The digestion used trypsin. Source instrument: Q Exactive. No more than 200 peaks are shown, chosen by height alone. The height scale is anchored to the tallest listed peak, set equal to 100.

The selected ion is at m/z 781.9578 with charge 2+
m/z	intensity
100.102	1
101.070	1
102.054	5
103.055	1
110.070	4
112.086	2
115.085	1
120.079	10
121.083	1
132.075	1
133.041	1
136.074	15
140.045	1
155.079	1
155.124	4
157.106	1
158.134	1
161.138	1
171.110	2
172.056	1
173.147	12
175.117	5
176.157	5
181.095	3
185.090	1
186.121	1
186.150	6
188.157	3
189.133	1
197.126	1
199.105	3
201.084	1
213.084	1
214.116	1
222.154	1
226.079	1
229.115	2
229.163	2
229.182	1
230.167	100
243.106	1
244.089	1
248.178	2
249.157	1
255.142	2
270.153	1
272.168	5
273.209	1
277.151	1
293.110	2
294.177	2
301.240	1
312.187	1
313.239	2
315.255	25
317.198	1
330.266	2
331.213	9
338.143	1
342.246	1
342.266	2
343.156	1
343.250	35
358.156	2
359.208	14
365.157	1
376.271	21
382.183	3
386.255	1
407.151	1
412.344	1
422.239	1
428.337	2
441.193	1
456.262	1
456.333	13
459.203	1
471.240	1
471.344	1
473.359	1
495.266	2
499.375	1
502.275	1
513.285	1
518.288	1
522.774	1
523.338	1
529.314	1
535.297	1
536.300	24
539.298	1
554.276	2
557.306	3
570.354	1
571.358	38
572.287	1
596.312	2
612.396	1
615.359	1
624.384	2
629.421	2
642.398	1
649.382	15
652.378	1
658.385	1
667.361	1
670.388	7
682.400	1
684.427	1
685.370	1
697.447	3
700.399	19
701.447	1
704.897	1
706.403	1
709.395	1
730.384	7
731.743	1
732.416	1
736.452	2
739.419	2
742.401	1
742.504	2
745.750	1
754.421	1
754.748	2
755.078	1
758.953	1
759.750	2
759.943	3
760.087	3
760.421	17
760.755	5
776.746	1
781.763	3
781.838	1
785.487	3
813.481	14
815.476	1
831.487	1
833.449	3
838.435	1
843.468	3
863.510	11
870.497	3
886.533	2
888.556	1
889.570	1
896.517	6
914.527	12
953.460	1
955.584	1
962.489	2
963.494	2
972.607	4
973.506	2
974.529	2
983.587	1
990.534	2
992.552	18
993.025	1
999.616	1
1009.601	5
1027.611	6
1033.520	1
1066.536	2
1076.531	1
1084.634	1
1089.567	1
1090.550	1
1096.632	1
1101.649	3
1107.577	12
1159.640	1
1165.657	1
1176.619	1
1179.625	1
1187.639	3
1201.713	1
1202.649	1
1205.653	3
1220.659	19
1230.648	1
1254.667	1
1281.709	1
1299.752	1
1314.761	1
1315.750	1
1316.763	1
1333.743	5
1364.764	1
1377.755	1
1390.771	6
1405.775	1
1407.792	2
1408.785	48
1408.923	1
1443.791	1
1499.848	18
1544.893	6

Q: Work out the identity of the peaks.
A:
mz,ion
376.27,y1 +K[TMT6plex]
536.30,y2 +C[Carbamidomethyl]
649.38,y3 +L
863.51,y5 +LT
992.55,y6 +E
1107.58,y7 +D
1220.66,y8 +L
343.25,b1 +[TMT6plex]-I
456.33,b2 +L
571.36,b3 +D
700.40,b4 +E
813.48,b5 +L
914.53,b6 +T
1027.61,b7 +L
1187.64,b8 +C[Carbamidomethyl]
518.29,y2-H2O
732.42,y4-H2O
1089.57,y7-H2O
1090.55,y7-NH3
1202.65,y8-H2O
896.52,b6-H2O
1009.60,b7-H2O
315.26,a1
428.34,a2
785.49,a5
886.53,a6
999.62,a7
1159.64,a8
229.12,internal LD
358.16,internal LDE
459.20,internal DELT
471.24,internal LDEL
102.05,Imm-E
133.04,Imm-C(cam)
230.17,whole tag
103.06,Imm-E isotope

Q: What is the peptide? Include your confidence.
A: [TMT6plex]-ILDELTLC[Carbamidomethyl]K[TMT6plex]
Confidence in the match: 99%